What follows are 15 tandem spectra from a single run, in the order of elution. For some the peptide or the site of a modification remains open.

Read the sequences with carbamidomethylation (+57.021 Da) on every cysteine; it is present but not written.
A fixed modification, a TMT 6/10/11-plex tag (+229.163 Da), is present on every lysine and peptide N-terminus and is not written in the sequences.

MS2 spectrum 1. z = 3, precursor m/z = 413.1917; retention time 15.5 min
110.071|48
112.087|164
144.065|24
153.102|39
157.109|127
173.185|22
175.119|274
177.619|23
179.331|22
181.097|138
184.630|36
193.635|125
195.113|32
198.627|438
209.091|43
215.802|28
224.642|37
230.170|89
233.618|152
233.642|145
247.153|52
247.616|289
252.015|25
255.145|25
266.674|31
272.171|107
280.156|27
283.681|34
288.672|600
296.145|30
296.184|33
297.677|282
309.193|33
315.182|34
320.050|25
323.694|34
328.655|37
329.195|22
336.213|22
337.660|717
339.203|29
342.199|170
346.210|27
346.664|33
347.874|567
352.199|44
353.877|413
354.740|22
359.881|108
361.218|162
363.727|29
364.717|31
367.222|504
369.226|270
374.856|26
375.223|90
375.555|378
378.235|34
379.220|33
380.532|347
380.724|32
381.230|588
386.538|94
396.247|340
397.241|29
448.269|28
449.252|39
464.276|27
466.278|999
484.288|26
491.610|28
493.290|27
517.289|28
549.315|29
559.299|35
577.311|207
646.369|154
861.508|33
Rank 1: no confident match

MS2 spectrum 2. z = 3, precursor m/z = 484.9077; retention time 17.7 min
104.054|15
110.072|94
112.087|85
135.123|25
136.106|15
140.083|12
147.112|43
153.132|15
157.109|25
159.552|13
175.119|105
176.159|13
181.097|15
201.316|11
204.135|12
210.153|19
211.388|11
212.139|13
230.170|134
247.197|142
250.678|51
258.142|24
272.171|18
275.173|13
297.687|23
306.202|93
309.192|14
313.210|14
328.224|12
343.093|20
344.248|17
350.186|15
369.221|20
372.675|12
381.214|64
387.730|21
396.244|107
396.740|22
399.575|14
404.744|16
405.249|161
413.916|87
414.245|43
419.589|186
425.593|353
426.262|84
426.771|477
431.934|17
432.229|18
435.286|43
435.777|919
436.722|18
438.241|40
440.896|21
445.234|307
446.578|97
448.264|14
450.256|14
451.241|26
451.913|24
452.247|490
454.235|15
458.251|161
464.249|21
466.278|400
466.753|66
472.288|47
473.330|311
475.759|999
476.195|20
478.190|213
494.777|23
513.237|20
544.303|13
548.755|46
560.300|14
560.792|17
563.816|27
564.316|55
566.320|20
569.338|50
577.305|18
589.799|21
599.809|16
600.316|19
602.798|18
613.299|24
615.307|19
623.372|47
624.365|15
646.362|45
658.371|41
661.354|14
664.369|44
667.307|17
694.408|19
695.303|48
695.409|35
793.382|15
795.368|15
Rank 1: RRS[Phospho]PT[Phospho]PPPR (55%); else something unlisted (45%)
Annotated peaks: 112.087 Imm-R-NH3, 157.109 y1-H2O, 175.119 y1, 230.170 cleaved tag, 272.171 y2, 306.202 b3-H3PO4^2, 369.221 y3, 372.675 y6^2, 445.234 b5-H3PO4^2, 448.264 y4-H2O, 452.247 prec-H3PO4^3, 466.278 y4, 646.362 y6-H3PO4

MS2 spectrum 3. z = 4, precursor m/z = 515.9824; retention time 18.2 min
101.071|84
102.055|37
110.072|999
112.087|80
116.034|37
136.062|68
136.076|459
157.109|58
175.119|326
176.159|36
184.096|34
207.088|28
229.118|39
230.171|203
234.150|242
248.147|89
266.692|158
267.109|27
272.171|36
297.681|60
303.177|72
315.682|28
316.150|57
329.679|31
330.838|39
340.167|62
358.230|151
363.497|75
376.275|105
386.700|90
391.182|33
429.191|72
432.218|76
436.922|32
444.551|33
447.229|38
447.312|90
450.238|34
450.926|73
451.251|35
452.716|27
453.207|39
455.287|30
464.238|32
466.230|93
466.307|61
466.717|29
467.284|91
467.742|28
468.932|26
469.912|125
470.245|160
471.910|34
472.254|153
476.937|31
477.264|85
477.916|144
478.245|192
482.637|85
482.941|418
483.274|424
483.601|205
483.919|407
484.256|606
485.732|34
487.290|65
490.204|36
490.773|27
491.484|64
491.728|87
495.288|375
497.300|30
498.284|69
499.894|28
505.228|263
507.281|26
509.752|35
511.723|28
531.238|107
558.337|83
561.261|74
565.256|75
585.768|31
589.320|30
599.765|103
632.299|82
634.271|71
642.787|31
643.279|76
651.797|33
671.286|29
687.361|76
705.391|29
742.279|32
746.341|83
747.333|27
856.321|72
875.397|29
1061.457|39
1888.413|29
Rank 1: not identified

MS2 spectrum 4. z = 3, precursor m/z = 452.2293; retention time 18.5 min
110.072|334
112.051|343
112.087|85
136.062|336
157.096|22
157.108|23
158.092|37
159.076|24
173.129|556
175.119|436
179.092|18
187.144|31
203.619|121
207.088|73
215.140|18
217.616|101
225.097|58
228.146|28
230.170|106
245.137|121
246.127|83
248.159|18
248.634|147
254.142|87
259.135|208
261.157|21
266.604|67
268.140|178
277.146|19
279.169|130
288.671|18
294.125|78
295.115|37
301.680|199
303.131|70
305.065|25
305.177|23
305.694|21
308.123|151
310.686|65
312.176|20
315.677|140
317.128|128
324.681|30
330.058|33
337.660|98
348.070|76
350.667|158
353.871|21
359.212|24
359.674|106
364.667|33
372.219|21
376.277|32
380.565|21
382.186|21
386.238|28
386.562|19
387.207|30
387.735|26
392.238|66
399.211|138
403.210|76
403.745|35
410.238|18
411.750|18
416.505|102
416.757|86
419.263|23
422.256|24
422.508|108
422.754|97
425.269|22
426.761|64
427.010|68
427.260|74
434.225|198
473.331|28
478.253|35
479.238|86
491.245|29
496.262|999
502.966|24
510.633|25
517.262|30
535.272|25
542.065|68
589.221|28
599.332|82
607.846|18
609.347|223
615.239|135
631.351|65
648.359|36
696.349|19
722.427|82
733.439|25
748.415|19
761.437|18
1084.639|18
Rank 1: unknown

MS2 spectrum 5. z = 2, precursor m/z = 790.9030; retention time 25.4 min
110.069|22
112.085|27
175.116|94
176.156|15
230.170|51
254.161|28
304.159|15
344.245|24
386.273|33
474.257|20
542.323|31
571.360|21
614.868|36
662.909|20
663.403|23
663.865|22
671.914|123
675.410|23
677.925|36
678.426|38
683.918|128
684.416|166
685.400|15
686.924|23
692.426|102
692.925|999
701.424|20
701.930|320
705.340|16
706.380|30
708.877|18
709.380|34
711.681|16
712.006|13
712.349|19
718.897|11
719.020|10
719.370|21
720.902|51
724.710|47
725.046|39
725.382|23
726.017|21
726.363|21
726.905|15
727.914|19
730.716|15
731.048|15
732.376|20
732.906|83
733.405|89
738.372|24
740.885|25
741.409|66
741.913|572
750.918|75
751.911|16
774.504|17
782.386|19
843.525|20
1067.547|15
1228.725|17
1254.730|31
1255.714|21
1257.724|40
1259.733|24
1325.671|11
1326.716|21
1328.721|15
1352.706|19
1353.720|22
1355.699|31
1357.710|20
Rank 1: RS[Phospho]SS[Phospho]LKER (15%); else RSS[Phospho]S[Phospho]LKER (15%); else something unlisted (70%)
Too few site-determining ions to place the modification firmly.
Annotated peaks under the best match: 175.116 y1, 230.170 cleaved tag, 304.159 y2, 386.273 b1, 542.323 b3-H3PO4, 741.913 prec-H3PO4^2, 774.504 y4, 782.386 prec-NH3^2, 843.525 y5-H3PO4

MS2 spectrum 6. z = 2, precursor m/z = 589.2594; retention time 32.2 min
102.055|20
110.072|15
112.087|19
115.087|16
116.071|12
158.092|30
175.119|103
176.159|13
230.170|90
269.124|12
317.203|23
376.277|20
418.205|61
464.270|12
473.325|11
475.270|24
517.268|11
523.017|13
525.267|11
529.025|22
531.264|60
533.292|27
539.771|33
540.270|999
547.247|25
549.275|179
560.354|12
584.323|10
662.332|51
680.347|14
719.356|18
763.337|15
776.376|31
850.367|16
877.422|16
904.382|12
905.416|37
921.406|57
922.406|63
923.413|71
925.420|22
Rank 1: SFS[Phospho]EGGER (98%)
Annotated peaks: 102.055 Imm-E, 112.087 Imm-R-NH3, 158.092 y1-NH3, 175.119 y1, 230.170 cleaved tag, 317.203 b1, 418.205 y4, 464.270 b2, 533.292 b3-H3PO4, 540.270 prec-H3PO4^2, 547.247 y5, 662.332 b4-H3PO4, 719.356 b5-H3PO4, 763.337 y7-H3PO4, 776.376 b6-H3PO4, 905.416 b7-H3PO4

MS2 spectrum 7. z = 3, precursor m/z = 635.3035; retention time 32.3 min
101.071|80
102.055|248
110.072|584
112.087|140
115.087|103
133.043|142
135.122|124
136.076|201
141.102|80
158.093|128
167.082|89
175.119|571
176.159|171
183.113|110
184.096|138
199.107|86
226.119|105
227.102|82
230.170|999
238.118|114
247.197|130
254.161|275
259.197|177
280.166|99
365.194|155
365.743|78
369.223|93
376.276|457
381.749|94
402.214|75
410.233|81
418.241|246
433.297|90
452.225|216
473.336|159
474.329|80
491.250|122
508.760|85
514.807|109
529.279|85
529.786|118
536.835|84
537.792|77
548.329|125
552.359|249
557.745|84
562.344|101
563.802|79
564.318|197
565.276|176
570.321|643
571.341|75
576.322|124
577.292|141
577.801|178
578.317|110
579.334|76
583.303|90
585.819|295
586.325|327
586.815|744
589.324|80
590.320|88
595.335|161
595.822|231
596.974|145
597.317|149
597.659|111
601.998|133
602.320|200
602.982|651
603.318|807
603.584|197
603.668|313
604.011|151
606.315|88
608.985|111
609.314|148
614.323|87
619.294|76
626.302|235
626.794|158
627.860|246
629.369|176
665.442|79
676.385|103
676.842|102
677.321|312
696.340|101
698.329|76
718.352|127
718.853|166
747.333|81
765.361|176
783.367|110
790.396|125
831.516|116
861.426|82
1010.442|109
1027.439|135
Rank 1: no confident match

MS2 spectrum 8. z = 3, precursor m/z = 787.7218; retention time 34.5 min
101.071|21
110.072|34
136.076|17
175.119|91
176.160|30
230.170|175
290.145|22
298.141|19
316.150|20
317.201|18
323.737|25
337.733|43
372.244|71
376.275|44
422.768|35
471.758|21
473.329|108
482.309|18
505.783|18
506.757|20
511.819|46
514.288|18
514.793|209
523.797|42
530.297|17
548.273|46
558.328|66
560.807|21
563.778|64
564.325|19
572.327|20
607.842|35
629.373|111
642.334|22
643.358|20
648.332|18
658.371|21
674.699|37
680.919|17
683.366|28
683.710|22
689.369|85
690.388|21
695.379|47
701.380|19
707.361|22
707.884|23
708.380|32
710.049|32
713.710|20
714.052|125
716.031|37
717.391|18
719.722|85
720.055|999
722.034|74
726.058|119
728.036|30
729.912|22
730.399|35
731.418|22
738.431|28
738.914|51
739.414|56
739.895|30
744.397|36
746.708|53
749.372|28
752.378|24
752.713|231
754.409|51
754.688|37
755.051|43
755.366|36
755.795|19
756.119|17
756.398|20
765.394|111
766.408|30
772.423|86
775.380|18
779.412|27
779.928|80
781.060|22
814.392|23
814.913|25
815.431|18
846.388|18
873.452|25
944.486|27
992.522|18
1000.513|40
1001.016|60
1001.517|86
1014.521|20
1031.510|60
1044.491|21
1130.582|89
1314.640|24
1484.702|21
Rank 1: AGTS[Phospho]HKDNPT[Phospho]PSSSK (20%); else AGTS[Phospho]HKDNPTPS[Phospho]SSK (10%); else AGTS[Phospho]HKDNPTPSS[Phospho]SK (10%); else AGTS[Phospho]HKDNPTPSSS[Phospho]K (5%); else something unlisted (55%)
Too few site-determining ions to place the modification firmly.
Annotated peaks under the best match: 110.072 Imm-H, 230.170 cleaved tag, 376.275 y1, 506.757 y7^2, 511.819 b6-H3PO4^2, 514.793 y8-H3PO4^2, 560.807 b6^2, 563.778 y8^2, 717.391 y5-NH3, 755.051 prec-H3PO4^3, 765.394 b10-H3PO4^2

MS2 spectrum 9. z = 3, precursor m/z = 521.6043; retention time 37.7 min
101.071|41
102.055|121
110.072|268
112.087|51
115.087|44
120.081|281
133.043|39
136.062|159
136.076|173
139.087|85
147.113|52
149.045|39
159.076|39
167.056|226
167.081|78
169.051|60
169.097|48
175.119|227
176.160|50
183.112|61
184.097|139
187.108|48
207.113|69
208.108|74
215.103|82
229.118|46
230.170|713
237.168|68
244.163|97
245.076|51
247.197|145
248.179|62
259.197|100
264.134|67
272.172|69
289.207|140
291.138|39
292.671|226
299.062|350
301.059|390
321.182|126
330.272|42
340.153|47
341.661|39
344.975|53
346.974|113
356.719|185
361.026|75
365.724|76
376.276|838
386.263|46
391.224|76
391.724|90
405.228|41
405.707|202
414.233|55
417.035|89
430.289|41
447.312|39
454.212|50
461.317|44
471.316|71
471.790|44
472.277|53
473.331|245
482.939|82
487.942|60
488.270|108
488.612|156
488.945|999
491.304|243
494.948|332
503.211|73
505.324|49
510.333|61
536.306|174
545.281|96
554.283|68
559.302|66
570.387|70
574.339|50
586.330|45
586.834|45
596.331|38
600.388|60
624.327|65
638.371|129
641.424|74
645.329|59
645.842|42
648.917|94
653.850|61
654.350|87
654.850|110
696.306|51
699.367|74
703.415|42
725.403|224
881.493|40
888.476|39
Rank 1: no confident match

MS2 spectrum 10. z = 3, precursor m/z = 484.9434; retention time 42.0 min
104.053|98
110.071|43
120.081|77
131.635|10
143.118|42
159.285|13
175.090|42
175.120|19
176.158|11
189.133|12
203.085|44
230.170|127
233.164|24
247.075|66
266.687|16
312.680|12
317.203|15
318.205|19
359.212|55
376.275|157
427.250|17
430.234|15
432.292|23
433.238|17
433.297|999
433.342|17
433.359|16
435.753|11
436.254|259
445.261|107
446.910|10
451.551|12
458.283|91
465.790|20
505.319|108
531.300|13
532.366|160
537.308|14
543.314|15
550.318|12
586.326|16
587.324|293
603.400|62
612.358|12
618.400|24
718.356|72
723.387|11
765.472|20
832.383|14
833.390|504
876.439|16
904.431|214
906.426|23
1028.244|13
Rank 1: no peptide assigned

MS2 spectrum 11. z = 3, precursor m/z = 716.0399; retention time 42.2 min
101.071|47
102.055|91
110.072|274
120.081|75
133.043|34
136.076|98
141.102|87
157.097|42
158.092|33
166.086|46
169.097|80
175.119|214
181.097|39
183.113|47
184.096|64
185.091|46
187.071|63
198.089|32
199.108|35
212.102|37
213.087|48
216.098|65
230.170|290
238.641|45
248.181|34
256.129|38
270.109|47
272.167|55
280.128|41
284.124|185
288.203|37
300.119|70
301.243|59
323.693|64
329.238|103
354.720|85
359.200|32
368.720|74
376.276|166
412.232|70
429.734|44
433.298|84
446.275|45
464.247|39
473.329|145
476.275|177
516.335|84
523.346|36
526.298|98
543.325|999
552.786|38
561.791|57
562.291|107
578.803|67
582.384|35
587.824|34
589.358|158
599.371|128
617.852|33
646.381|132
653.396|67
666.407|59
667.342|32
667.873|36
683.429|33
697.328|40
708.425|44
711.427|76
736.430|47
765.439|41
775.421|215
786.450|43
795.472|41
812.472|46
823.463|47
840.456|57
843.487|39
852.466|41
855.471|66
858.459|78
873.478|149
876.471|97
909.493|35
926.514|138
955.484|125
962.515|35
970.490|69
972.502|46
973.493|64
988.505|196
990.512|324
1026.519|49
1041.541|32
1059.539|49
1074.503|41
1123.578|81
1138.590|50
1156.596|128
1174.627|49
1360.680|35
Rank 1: no confident match

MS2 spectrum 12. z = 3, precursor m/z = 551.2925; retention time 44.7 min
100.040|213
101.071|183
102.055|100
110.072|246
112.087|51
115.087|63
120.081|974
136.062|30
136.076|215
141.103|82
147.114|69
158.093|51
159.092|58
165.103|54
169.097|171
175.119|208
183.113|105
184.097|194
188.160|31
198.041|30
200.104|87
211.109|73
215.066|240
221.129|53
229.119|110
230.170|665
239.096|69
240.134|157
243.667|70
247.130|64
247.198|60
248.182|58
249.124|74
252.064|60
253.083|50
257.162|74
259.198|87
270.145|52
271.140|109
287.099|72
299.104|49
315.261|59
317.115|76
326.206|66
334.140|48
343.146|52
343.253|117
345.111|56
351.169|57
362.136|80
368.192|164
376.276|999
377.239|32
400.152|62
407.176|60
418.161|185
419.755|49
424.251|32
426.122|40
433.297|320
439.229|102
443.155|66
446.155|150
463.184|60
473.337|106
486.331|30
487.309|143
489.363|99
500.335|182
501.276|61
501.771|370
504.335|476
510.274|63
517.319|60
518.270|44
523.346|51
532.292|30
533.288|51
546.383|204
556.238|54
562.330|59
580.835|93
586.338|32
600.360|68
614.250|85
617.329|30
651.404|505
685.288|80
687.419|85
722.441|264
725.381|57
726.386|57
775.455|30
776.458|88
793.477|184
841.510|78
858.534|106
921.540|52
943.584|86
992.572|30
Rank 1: unidentified

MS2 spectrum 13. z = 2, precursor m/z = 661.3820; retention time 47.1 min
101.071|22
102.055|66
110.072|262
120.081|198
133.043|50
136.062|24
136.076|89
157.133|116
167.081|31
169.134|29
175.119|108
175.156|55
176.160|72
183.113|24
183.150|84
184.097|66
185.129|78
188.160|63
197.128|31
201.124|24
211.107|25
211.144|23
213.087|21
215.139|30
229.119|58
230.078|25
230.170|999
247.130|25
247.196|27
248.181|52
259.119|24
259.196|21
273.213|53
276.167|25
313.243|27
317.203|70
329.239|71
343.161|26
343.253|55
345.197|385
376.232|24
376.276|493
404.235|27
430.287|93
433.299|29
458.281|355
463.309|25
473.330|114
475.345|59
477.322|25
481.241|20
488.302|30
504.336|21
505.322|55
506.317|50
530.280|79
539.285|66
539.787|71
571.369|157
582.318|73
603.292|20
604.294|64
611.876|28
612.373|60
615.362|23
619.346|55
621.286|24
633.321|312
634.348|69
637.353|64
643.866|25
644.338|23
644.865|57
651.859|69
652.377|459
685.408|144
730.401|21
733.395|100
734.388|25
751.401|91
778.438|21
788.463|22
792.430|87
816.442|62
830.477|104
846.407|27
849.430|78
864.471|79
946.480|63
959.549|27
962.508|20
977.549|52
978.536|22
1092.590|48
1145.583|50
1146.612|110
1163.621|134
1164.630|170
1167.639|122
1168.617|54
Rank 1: LYMPDPK (35%); else something unlisted (65%)
Annotated peaks: 136.076 Imm-Y, 230.170 cleaved tag, 343.253 b1, 376.276 y1, 473.330 y2, 488.302 b2-H2O, 506.317 b2, 619.346 b3-H2O, 637.353 b3, 652.377 prec-H2O^2, 685.408 y4, 816.442 y5, 849.430 b5, 946.480 b6

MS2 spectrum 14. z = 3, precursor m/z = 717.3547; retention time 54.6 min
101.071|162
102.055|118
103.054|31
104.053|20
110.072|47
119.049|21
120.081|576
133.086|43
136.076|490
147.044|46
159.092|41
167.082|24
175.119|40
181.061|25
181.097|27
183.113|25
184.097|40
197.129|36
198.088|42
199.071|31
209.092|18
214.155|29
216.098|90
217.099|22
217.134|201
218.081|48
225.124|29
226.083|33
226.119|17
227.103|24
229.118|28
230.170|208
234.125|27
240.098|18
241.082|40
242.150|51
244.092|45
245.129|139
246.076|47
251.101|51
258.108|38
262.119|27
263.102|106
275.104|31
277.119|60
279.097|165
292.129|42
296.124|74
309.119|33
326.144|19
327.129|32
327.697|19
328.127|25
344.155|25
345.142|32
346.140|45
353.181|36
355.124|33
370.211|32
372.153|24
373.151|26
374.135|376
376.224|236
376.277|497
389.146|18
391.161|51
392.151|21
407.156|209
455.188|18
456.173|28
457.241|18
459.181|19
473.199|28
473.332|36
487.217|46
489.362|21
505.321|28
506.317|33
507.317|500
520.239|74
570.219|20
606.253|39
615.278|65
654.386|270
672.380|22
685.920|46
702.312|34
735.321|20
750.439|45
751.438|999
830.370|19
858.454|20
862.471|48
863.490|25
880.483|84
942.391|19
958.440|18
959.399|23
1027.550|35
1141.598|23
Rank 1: unassigned

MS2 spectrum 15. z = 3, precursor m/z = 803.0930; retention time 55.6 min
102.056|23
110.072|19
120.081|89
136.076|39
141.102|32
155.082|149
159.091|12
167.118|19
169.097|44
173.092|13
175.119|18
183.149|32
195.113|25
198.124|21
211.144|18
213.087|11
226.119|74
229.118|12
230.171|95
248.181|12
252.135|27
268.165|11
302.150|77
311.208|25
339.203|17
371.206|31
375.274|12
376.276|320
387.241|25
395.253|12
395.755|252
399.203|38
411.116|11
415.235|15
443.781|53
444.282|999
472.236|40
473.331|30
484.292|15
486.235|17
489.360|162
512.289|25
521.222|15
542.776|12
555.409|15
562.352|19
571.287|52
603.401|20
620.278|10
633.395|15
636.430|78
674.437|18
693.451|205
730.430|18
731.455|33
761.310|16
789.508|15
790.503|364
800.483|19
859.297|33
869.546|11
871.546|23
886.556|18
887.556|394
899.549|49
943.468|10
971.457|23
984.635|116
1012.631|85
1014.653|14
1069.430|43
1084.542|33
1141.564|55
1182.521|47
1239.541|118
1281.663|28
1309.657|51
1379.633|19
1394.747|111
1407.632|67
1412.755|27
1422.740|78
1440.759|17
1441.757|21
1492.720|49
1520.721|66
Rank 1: ILFLNGLDM[Oxidation]RNCSHDK (50%); else something unlisted (50%)
Annotated peaks: 110.072 Imm-H, 120.081 Imm-F, 230.171 cleaved tag, 376.276 y1, 486.235 y6-H2O^2, 869.546 b6-H2O, 887.556 b6, 971.457 y6-H2O, 1407.632 y9, 1520.721 y10

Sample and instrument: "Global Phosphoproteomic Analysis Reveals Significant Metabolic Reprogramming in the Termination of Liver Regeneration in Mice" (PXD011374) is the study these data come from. Organism(s): Mus musculus. Liver lysed in 8 M urea, reduced, alkylated and trypsin-digested. Peptides TMT-labelled and pooled, fractionated by high-pH reverse-phase HPLC into 12 fractions, IMAC phosphopeptide enrichment, then LC-MS/MS on a Q Exactive Plus. Recorded for this sample: material: liver; extract: phosphopeptides (IMAC enrichment). The enzyme used for digestion was trypsin. Instrument: Q Exactive Plus; fragmentation: HCD.